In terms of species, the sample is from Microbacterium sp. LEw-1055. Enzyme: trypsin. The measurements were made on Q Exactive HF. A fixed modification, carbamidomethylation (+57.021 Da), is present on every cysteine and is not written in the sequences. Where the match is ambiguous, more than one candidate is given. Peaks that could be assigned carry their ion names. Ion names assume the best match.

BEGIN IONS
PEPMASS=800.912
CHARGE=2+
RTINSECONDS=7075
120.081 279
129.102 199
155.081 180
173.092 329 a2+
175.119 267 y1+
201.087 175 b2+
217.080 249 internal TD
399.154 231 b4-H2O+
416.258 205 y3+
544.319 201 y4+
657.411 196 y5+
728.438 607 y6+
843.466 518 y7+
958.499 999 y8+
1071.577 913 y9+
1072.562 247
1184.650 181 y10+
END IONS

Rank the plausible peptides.
  EATDLLDDALQQLR: 0.99

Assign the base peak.
m/z 958.499 is assigned as y8+, that is, the last 8 residues (DDALQQLR), charge 1+.

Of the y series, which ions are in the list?
y1, y3, y4, y5, y6, y7, y8, y9 and y10.

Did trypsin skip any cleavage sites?
The peptide contains none.